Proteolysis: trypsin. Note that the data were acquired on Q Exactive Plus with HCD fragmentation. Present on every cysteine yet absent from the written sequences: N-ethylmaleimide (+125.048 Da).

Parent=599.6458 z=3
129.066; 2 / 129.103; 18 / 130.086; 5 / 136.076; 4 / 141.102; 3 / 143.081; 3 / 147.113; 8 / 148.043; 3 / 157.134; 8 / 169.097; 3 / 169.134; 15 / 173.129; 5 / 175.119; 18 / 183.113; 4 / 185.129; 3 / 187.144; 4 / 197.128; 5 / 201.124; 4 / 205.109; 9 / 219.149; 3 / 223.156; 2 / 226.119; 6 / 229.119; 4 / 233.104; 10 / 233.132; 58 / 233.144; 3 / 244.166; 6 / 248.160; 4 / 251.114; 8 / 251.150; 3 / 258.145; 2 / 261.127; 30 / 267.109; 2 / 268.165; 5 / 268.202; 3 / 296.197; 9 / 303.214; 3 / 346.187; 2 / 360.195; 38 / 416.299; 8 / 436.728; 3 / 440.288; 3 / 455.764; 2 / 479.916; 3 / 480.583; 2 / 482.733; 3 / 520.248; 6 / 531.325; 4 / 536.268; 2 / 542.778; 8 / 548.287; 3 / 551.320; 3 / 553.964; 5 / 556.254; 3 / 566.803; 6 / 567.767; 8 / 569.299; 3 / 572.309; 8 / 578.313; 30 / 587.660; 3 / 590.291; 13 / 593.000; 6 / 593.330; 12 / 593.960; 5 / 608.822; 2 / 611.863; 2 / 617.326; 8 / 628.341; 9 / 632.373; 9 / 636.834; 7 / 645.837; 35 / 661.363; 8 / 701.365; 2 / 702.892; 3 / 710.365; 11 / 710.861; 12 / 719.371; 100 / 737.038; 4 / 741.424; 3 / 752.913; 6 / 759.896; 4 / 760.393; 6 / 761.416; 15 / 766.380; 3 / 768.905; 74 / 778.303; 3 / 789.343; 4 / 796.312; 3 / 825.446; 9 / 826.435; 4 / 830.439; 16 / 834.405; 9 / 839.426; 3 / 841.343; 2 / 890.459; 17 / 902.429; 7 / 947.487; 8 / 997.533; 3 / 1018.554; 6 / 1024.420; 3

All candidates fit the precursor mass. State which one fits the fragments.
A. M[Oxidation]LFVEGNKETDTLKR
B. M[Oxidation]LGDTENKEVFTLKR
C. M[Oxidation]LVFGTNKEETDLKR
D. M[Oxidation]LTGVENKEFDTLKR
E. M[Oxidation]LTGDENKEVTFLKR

The answer is C, M[Oxidation]LVFGTNKEETDLKR.

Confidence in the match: 99%
Interpreted peaks:
  175.12 y1 +R
  303.21 y2 +K
  416.30 y3 +L
  531.33 y4 +D
  632.37 y5 +T
  761.42 y6 +E
  890.46 y7 +E
  1018.55 y8 +K
  566.80 y9++ +N
  617.33 y10++ +T
  645.84 y11++ +G
  719.37 y12++ +F
  479.92 y12+++
  768.91 y13++ +V
  825.45 y14++ +L
  261.13 b2 +M[Oxidation]L
  360.20 b3 +V
  436.73 y7-H2O++
  636.83 y11-H2O++
  710.37 y12-H2O++
  710.86 y12-NH3++
  759.90 y13-H2O++
  760.39 y13-NH3++
  197.13 b2-CH4SO
  296.20 b3-CH4SO
  233.13 a2
  578.31 parent-CH4SO+++
  201.12 DL-CO internal
  229.12 DL internal
  258.15 KE internal